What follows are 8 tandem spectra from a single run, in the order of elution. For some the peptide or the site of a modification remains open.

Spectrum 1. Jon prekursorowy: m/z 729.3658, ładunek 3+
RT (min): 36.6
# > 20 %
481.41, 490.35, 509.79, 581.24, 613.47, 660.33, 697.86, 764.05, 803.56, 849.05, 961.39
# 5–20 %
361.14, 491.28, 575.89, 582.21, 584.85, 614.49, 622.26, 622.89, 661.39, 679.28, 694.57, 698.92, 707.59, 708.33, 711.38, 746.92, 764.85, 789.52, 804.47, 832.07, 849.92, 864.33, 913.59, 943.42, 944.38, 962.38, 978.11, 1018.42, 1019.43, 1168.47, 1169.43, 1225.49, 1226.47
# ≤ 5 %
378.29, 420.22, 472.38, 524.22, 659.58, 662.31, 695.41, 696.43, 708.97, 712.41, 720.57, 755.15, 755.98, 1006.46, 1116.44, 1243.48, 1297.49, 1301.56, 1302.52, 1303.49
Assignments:
- y3, 361.14
- y4, 524.22
- y5, 581.24
- y8, 864.33
- y9, 961.39
- y9 2+, 481.41
- y10, 1018.42
- y10 2+, 509.79
- y12, 1243.48
- y12 2+, 622.26
- y15 2+, 764.05
- y17 2+, 849.05
- b2, 490.35
- b4, 660.33
- b7, 943.42
- b9, 1168.47
- b9 2+, 584.85
- b10, 1225.49
- b10 2+, 613.47
- b13 2+, 746.92
- b14 2+, 803.56
- b15 2+, 832.07
- b16 2+, 913.59
- b17 2+, 978.11
- b18 2+, 1006.46
- b9-H2O 2+, 575.89
- b2 M+1, 491.28
- y5 M+1, 582.21
- b4 M+1, 661.39
- y9 M+1, 962.38
- y10 M+1, 1019.43
- b9 M+1, 1169.43
- b10 M+1, 1226.47
Proposed sequence: [TMTpro]-GQP[Oxidation]GP[Oxidation]P[Oxidation]GPQGPP[Oxidation]GIGYEGR
Conf.: leaning, 70%
Close rivals: anything else [doubtful, 30%]

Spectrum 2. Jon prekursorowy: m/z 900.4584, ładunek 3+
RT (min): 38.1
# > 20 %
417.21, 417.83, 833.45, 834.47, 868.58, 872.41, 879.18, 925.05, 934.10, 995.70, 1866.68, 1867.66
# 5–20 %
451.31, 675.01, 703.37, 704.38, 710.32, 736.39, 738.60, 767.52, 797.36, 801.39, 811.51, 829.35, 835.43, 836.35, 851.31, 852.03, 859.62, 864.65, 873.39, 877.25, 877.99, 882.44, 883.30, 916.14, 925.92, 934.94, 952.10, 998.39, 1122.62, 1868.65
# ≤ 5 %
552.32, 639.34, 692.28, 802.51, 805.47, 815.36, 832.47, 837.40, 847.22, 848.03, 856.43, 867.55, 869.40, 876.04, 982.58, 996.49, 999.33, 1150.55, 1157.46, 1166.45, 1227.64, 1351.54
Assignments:
- y1, 451.31
- y2, 552.32
- y3, 639.34
- y4, 736.39
- y5, 833.45
- y5 2+, 417.21
- y12 2+, 675.01
- y15 2+, 767.52
- y17 2+, 851.31
- y20 2+, 952.10
- y21 2+, 995.70
- y25 2+, 1150.55
- y27 2+, 1227.64
- b9, 710.32
- b10, 797.36
- b13, 998.39
- b15, 1166.45
- b18, 1351.54
- b22 2+, 805.47
- b24 2+, 877.25
- b25, 1866.68
- b25 2+, 934.10
- b26 2+, 982.58
- y5-H2O, 815.36
- b9-H2O, 692.28
- b11-H2O, 836.35
- b24-H2O 2+, 868.58
- b25-H2O 2+, 925.05
- y5 M+1, 834.47
- b11-H2O M+1, 837.40
- b13 M+1, 999.33
- b25 M+1, 1867.66
Proposed sequence: TGSPGGPGVSGGSPAGGAGGGSSGLPPSTK[TMTpro]
Conf.: fairly confident, 90%
Matched intensity: 66%; Backbone bonds with an ion: 14 of 29; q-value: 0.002

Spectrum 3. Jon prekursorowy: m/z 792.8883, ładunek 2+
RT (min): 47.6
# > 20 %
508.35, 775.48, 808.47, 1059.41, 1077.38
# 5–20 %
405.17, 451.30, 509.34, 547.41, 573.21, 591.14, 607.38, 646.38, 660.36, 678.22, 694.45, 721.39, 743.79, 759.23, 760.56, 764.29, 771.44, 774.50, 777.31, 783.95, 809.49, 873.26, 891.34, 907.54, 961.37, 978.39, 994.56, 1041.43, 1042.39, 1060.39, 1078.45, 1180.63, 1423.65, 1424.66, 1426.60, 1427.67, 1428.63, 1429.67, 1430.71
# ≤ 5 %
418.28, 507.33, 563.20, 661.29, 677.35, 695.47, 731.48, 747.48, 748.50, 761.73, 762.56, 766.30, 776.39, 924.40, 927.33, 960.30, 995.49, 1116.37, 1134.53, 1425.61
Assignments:
- y1, 451.30
- y2, 508.35
- y3, 607.38
- y4, 694.45
- y5, 808.47
- y6, 907.54
- y7, 994.56
- y8, 1180.63
- y10, 1424.66
- b3, 405.17
- b4, 591.14
- b5, 678.22
- b6, 777.31
- b7, 891.34
- b8, 978.39
- b9, 1077.38
- b10, 1134.53
- y4-NH3, 677.35
- b4-H2O, 573.21
- b6-H2O, 759.23
- b7-H2O, 873.26
- b8-H2O, 960.30
- b8-NH3, 961.37
- b9-H2O, 1059.41
- b10-H2O, 1116.37
- a4, 563.20
- prec-H2O 2+, 783.95
- y2 M+1, 509.34
- y4 M+1, 695.47
- y5 M+1, 809.49
- y7 M+1, 995.49
- b9 M+1, 1078.45
- y10 M+1, 1425.61
Proposed sequence: C[Carbamidomethyl]DEWSVNSVGK[TMTpro]
Conf.: confident, 99%
Matched intensity: 63%; Backbone bonds with an ion: 9 of 10; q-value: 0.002

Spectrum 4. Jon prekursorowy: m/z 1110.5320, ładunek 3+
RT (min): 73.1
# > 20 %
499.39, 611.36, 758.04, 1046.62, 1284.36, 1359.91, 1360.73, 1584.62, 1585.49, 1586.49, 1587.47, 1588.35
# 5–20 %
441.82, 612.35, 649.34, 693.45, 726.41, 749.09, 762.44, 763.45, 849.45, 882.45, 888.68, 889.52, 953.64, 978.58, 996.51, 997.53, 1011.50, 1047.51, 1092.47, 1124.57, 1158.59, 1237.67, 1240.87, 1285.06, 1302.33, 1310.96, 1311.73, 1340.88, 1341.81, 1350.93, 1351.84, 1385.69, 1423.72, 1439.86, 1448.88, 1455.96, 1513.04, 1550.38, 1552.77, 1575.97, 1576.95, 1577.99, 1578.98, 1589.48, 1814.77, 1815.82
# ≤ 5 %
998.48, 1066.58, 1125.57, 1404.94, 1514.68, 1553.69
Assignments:
- y2, 611.36
- y3, 726.41
- y4, 882.45
- y4 2+, 441.82
- y5, 997.53
- y5 2+, 499.39
- y9, 1385.69
- y9 2+, 693.45
- y10, 1514.68
- y10 2+, 758.04
- y13 2+, 953.64
- y15 2+, 1046.62
- y18 2+, 1240.87
- y19 2+, 1284.36
- y20 2+, 1340.88
- y22 2+, 1455.96
- b3, 649.34
- b4, 762.44
- b5, 849.45
- b6, 996.51
- b7, 1124.57
- b8, 1237.67
- b10, 1423.72
- b11, 1552.77
- b13, 1814.77
- b20 2+, 1302.33
- b21 2+, 1359.91
- b22 2+, 1439.86
- b6-H2O, 978.58
- y2 M+1, 612.35
- b4 M+1, 763.45
- y5 M+1, 998.48
- b7 M+1, 1125.57
- b11 M+1, 1553.69
- b13 M+1, 1815.82
Proposed sequence: [TMTpro]-NTEISFQLGEEFDETTADDRN[Deamidated]C[Carbamidomethyl]K[TMTpro] with an M+1 precursor
Conf.: fairly confident, 90%
Matched intensity: 55%; Backbone bonds with an ion: 16 of 22

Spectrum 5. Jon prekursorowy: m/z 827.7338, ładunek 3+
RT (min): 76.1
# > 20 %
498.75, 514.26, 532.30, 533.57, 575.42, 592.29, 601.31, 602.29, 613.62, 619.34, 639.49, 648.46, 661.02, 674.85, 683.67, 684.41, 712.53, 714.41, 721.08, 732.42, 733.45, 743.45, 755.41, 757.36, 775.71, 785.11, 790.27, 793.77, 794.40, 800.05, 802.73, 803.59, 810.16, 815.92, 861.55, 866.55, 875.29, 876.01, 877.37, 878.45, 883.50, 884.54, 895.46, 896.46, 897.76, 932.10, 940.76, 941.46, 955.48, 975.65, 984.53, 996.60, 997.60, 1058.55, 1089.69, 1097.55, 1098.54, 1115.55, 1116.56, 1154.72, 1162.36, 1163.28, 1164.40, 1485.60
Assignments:
- y4, 532.30
- y5, 619.34
- y6, 732.42
- y7, 895.46
- y8, 1058.55
- y9, 1115.55
- y13, 1485.60
- y13 2+, 743.45
- y14 2+, 800.05
- b3, 592.29
- b4, 755.41
- b5, 883.50
- b6, 996.60
- b9 2+, 648.46
- b10 2+, 683.67
- b11 2+, 712.53
- b12 2+, 793.77
- b13 2+, 875.29
- b14 2+, 932.10
- b15 2+, 975.65
- b17 2+, 1089.69
- y6-H2O, 714.41
- y9-H2O, 1097.55
- y9-NH3, 1098.54
- b9-H2O 2+, 639.49
- b10-H2O 2+, 674.85
- b12-H2O 2+, 785.11
- y6 M+1, 733.45
- y7 M+1, 896.46
- b6 M+1, 997.60
- y9 M+1, 1116.56
Proposed sequence: [TMTpro]-ASEYQLN[Ammonia-loss]DSAGYYLSDLER
Conf.: leaning, 70%
Close rivals: anything else [doubtful, 30%]

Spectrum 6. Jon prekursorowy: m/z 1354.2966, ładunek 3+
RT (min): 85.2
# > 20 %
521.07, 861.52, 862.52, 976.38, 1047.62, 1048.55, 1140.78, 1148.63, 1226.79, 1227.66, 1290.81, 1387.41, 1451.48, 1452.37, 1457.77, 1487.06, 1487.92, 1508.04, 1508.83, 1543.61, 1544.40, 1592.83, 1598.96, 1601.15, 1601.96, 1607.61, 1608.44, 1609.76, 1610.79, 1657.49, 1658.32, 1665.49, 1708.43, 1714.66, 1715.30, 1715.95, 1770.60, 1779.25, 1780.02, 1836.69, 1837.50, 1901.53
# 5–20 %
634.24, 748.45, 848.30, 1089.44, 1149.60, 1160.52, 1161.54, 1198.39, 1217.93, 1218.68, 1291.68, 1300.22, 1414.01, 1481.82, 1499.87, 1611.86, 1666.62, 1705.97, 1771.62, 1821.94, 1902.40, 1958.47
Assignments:
- y5, 634.24
- y7, 848.30
- y8, 976.38
- y9, 1089.44
- y10, 1160.52
- y17 2+, 1140.78
- y18 2+, 1198.39
- y19 2+, 1226.79
- y20 2+, 1290.81
- y22 2+, 1414.01
- y24 2+, 1508.04
- y25 2+, 1601.15
- y26 2+, 1657.49
- b4, 748.45
- b5, 861.52
- b7, 1148.63
- b10, 1481.82
- b11, 1609.76
- b20 2+, 1451.48
- b21 2+, 1487.06
- b22 2+, 1543.61
- b23 2+, 1607.61
- b25 2+, 1714.66
- b26 2+, 1779.25
- b11-NH3, 1592.83
- b18-H2O 2+, 1161.54
- b6 or y15 2+, 1047.62
- b27 2+ or y13, 1836.69
- b5 M+1, 862.52
- b7 M+1, 1149.60
- b11 M+1, 1610.79
Proposed sequence: [TMTpro]-DNLTLWTSDMQGDGEEQN[Deamidated]K[TMTpro]EALQDVEDENQ
Conf.: leaning, 75%
Close rivals: [TMTpro]-DNLTLWTSDMQGDGEEQ[Deamidated]NK[TMTpro]EALQDVEDENQ [doubtful, 15%]

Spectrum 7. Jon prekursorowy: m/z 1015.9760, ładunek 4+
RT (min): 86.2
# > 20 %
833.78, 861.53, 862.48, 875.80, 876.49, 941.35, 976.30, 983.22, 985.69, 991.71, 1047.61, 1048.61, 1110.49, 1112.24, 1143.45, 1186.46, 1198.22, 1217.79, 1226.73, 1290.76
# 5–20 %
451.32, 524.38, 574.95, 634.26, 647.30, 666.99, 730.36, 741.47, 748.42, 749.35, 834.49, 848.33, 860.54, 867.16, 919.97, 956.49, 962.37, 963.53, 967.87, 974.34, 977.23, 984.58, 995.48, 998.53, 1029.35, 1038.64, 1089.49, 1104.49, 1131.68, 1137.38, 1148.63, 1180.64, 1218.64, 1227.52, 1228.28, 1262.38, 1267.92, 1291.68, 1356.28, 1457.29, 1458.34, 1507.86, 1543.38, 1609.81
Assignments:
- y5, 634.26
- y7, 848.33
- y8, 976.30
- y9, 1089.49
- y14 2+, 983.22
- y16 2+, 1112.24
- y18 2+, 1198.22
- y19 2+, 1226.73
- y20 2+, 1290.76
- y21 2+, 1356.28
- y23 2+, 1457.29
- y24 2+, 1507.86
- b3, 647.30
- b4, 748.42
- b5, 861.53
- b7, 1148.63
- b11, 1609.81
- b15 2+, 984.58
- b22 2+, 1543.38
- b4-H2O, 730.36
- b6 or y15 2+, 1047.61
- b7-NH3 or y17-H2O 2+, 1131.68
- y10-NH3 or b25 3+, 1143.45
- y19-H2O 2+ or b8-H2O, 1217.79
- b5 M+1, 862.48
- y8 M+1, 977.23
Proposed sequence: [TMTpro]-DNLTLWTSDMQGDGEEQN[Deamidated]K[TMTpro]EALQDVEDENQ
Conf.: leaning, 75%
Close rivals: [TMTpro]-DNLTLWTSDMQGDGEEQ[Deamidated]NK[TMTpro]EALQDVEDENQ [doubtful, 15%]

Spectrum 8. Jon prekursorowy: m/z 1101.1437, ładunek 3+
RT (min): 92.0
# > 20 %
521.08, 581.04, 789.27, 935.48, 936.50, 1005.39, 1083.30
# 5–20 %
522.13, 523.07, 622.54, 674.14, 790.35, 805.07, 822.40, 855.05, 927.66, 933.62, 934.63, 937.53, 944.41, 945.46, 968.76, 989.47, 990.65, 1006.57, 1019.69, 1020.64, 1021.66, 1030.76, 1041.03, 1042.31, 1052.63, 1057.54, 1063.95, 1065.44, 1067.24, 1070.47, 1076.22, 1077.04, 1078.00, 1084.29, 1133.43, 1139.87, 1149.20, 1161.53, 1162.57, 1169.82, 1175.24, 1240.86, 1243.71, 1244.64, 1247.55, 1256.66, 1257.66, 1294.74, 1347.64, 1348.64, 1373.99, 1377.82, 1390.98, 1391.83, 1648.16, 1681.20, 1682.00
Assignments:
- y7, 789.27
- y9, 1005.39
- y10, 1133.43
- b4, 822.40
- b5, 935.48
- b7, 1161.53
- b8, 1347.64
- b10 2+, 805.07
- b13 2+, 934.63
- b17 2+, 1149.20
- b15-H2O 2+, 1019.69
- b16-H2O 2+, 1076.22
- y7 M+1, 790.35
- b5 M+1, 936.50
- y9 M+1, 1006.57
- b7 M+1, 1162.57
- b8 M+1, 1348.64
Proposed sequence: [TMTpro]-C[Carbamidomethyl]VEELPEWNFDGSSTLQSEGSNSDM[Oxidation]Y
Conf.: fairly confident, 90%
Matched intensity: 34%; Backbone bonds with an ion: 9 of 25; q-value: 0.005

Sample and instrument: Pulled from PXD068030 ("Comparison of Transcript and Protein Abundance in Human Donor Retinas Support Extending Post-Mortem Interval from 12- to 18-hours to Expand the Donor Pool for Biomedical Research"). Derived from Homo sapiens. The sample: material: retina (macular punch inferior to fovea); mixed in multiplex: post-mortem interval 12 h and 18 h, 7 donors; fraction: high pH fraction 20% acetonitrile. The digest was prepared with trypsin. Recorded with CID fragmentation (instrument: Orbitrap Eclipse). Fragments were measured at unit resolution, so match them within 0.5 m/z.